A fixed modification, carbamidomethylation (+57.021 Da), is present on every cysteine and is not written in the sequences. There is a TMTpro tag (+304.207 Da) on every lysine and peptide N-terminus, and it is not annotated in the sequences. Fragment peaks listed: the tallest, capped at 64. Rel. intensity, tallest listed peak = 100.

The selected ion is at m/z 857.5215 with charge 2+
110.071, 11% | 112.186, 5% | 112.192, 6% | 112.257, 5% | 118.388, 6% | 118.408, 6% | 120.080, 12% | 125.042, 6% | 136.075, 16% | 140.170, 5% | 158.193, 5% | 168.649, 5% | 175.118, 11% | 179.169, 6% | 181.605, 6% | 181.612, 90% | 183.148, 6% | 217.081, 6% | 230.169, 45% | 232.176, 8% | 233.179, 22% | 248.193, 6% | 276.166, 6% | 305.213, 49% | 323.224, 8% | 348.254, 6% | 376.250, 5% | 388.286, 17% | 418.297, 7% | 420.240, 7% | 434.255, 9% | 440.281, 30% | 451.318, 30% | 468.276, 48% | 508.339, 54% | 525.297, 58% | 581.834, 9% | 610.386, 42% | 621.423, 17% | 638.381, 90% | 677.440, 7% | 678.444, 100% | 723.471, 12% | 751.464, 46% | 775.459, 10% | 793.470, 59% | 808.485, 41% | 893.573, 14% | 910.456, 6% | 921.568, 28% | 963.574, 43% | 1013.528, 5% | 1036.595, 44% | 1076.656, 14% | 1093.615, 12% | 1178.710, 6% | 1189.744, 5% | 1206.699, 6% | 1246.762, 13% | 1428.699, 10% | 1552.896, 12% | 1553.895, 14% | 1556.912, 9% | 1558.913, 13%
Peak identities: y1 at 451.318 | y2 at 508.339 | y3 at 621.423 | y4 at 678.444 | y5 at 793.470 | y7 at 963.574 | y8 at 1076.656 | y9 at 1189.744 | y10 at 1246.762 | b1 at 468.276 | b2 at 525.297 | b3 at 638.381 | b4 at 751.464 | b5 at 808.485 | b6 at 921.568 | b7 at 1036.595 | b8 at 1093.615 | b9 at 1206.699 | a1 at 440.281 | a3 at 610.386 | a4 at 723.471 | a6 at 893.573 | a9 at 1178.710 | immonium Y at 136.075 | cleaved tag at 305.213
Best candidate: YGLIGLN[Deamidated]GIGK (confidence 0.99)
Intensity explained: 67%
Bonds covered: 10 of 10
Protein: ATP-binding cassette sub-family F member 2 (ABCF2, Q9UG63)
Location: 114-124
Organism: Homo sapiens

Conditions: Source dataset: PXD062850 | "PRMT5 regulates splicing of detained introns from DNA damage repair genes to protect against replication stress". The sample analysed here came from Homo sapiens. The study asks why Merkel cell carcinoma cells are sensitive to PRMT5 inhibition. Cells were treated with a PRMT5 inhibitor for 4, 8 or 12 days and profiled by multiplexed TMT proteomics, alongside CRISPR screening and transcriptome analysis of detained intron splicing. Experimental condition: material: Merkel cell carcinoma cells. Cleavage enzyme: trypsin. Spectra from Orbitrap Eclipse, fragmentation method HCD.